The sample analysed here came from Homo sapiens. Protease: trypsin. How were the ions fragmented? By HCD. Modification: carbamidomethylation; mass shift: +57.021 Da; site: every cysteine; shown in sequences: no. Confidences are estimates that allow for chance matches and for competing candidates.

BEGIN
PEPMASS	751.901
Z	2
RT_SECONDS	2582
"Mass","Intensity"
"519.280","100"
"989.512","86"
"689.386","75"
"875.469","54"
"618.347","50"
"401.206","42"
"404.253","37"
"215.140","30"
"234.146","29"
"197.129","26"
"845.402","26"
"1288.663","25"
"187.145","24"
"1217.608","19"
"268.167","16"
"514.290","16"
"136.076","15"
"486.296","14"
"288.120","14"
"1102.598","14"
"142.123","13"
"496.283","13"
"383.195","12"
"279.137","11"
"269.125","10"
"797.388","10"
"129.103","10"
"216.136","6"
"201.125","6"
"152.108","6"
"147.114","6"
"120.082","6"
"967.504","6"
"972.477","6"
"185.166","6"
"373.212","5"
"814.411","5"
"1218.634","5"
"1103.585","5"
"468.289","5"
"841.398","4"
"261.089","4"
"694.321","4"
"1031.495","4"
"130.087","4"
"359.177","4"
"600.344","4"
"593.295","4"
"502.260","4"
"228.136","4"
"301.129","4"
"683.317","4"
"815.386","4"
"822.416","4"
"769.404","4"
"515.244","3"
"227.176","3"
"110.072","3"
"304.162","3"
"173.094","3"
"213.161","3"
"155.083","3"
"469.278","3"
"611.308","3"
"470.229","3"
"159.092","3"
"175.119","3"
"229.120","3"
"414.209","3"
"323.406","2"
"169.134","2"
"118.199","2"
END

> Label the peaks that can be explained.
- y1, 147.114
- y2, 234.146
- y4, 404.253
- y5, 519.280
- y6, 618.347
- y7, 689.386
- y8, 875.469
- y9, 989.512
- y10, 1102.598
- y12, 1288.663
- b2, 215.140
- b4, 401.206
- b5, 514.290
- b7, 814.411
- y1-H2O, 129.103
- y1-NH3, 130.087
- y2-H2O, 216.136
- y6-H2O, 600.344
- y9-NH3, 972.477
- b2-H2O, 197.129
- b3-H2O, 268.167
- b4-H2O, 383.195
- b5-H2O, 496.283
- b6-NH3, 611.308
- b7-NH3, 797.388
- a2, 187.145
- a4, 373.212
- a5, 486.296
- int. TA-H2O, 155.083
- int. TA, 173.094
- int. IS, 201.125
- int. IN, 228.136
- int. DI, 229.120
- int. TAD, 288.120
- int. NW, 301.129
- imm. W, 159.092

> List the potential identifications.
1) LTADINWAVN[+0.9840]GISK, probability 0.99

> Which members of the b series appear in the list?
b2, b4, b5 and b7.

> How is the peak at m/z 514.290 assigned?
It is b5 at m/z 514.290: the first 5 residues (LTADI), charge 1+.

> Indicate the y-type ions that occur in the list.
y1, y2, y4, y5, y6, y7, y8, y9, y10 and y12.

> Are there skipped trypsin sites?
No, none.